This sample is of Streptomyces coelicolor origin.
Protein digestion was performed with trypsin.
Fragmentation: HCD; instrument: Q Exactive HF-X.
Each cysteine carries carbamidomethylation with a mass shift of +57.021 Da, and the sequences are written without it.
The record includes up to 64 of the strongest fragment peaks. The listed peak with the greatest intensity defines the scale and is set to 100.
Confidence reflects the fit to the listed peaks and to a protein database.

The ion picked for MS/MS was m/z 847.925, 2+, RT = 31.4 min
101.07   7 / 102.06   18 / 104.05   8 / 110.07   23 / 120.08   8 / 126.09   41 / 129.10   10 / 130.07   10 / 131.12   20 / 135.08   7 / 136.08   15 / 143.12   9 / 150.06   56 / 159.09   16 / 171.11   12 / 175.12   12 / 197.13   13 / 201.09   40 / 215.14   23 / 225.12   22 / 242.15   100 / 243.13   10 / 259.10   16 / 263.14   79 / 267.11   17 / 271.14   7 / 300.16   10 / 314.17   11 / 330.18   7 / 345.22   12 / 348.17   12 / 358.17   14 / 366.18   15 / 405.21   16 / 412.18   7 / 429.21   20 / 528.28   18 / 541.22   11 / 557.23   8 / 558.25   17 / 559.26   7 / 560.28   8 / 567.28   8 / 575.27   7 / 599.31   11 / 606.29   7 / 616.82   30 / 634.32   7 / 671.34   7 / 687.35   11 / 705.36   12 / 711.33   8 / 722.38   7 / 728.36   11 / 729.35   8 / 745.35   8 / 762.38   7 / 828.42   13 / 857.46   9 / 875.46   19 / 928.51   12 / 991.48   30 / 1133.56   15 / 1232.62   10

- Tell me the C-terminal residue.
  Methionine, symbol M.

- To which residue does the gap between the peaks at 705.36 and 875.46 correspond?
  Observed 170.10, residue mass 170.11, matched to lysine (K) with acetylation.

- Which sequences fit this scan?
  IQYGGSVK[Acetyl]SGNVAEIM (secure, 99%)

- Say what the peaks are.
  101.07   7 [imm(Q)] / 102.06   18 [imm(E)] / 104.05   8 [imm(M)] / 110.07   23 [?] / 120.08   8 [?] / 126.09   41 [imm(K(ac)-NH3)] / 129.10   10 [?] / 130.07   10 [?] / 131.12   20 [?] / 135.08   7 [?] / 136.08   15 [imm(Y)] / 143.12   9 [imm(K(ac))] / 150.06   56 [y1] / 159.09   16 [?] / 171.11   12 [?] / 175.12   12 [?] / 197.13   13 [?] / 201.09   40 [?] / 215.14   23 [?] / 225.12   22 [b2-NH3] / 242.15   100 [b2] / 243.13   10 [?] / 259.10   16 [internal SGN] / 263.14   79 [y2] / 267.11   17 [?] / 271.14   7 [internal GNV] / 300.16   10 [internal VAE] / 314.17   11 [internal AEI] / 330.18   7 [?] / 345.22   12 [?] / 348.17   12 [?] / 358.17   14 [internal SGNV] / 366.18   15 [?] / 405.21   16 [b3] / 412.18   7 [?] / 429.21   20 [internal K[Acetyl]SGN] / 528.28   18 [?] / 541.22   11 [?] / 557.23   8 [?] / 558.25   17 [?] / 559.26   7 [?] / 560.28   8 [?] / 567.28   8 [b11^2] / 575.27   7 [?] / 599.31   11 [?] / 606.29   7 [b6] / 616.82   30 [b12^2] / 634.32   7 [?] / 671.34   7 [?] / 687.35   11 [b7-H2O] / 705.36   12 [b7] / 711.33   8 [?] / 722.38   7 [?] / 728.36   11 [?] / 729.35   8 [?] / 745.35   8 [?] / 762.38   7 [?] / 828.42   13 [?] / 857.46   9 [?] / 875.46   19 [b8] / 928.51   12 [?] / 991.48   30 [?] / 1133.56   15 [b11] / 1232.62   10 [b12]

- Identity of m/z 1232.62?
  m/z 1232.62 = b12; the first 12 residues (IQYGGSVKSGNV), charge 1+.

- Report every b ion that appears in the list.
  b2, b3, b6, b7, b8, b11 and b12.

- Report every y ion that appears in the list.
  y1 and y2.

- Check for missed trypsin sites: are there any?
  The peptide contains none.